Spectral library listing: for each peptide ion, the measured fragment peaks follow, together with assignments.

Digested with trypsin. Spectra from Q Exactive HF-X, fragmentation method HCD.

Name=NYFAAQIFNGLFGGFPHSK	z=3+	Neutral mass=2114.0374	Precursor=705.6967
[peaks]
1. Ion at 101.073, int. 72 "immonium Q"
2. Ion at 120.083, int. 721 "immonium F"
3. Ion at 133.088, int. 291
4. Ion at 136.078, int. 321 "immonium Y"
5. Ion at 146.062, int. 80
6. Ion at 147.115, int. 53 "y1"
7. Ion at 177.115, int. 82
8. Ion at 187.099, int. 92
9. Ion at 187.146, int. 50
10. Ion at 191.120, int. 52 "internal-FA-CO"
11. Ion at 200.106, int. 158 "internal-AQ"
12. Ion at 201.126, int. 110
13. Ion at 205.101, int. 44 "internal-FG"
14. Ion at 219.116, int. 95 "internal-FA"
15. Ion at 229.122, int. 83
16. Ion at 231.125, int. 67
17. Ion at 233.095, int. 186
18. Ion at 234.148, int. 82 "y2"
19. Ion at 235.122, int. 72 "internal-PH"
20. Ion at 243.157, int. 46
21. Ion at 250.122, int. 999 "a2"
22. Ion at 262.123, int. 50 "internal-FN"
23. Ion at 271.145, int. 154 "internal-AAQ"
24. Ion at 275.153, int. 138
25. Ion at 278.117, int. 276 "b2"
26. Ion at 300.936, int. 294
27. Ion at 313.192, int. 51 "internal-AQI"
28. Ion at 319.143, int. 56 "internal-FNG"
29. Ion at 319.179, int. 221
30. Ion at 371.210, int. 46 "y3"
31. Ion at 384.231, int. 67 "internal-AAQI"
32. Ion at 400.194, int. 154
33. Ion at 415.259, int. 52
34. Ion at 418.214, int. 98 "internal-FAAQ"
35. Ion at 420.447, int. 49
36. Ion at 425.186, int. 284 "b3"
37. Ion at 438.729, int. 66 "y8 2+"
38. Ion at 450.253, int. 51 "y4-H2O"
39. Ion at 468.263, int. 395 "y4"
40. Ion at 496.227, int. 52 "b4"
41. Ion at 529.354, int. 58
42. Ion at 531.302, int. 59
43. Ion at 543.268, int. 49
44. Ion at 672.354, int. 104 "y6"
45. Ion at 687.425, int. 60
46. Ion at 688.417, int. 88
47. Ion at 695.324, int. 43 "b6"
48. Ion at 729.377, int. 419 "y7"
49. Ion at 766.407, int. 47 "y14-NH3 2+"
50. Ion at 808.411, int. 59 "b7"
51. Ion at 816.458, int. 48
52. Ion at 845.951, int. 51 "y16 2+"
53. Ion at 854.416, int. 69
54. Ion at 876.451, int. 365 "y8"
55. Ion at 911.549, int. 199
56. Ion at 912.539, int. 77
57. Ion at 919.487, int. 67 "y17 2+"
58. Ion at 930.508, int. 89
59. Ion at 989.532, int. 59 "y9"
60. Ion at 1046.557, int. 162 "y10"
61. Ion at 1082.534, int. 54
62. Ion at 1160.605, int. 144 "y11"
63. Ion at 1307.677, int. 225 "y12"
64. Ion at 1420.753, int. 80 "y13"
Match confidence: very strong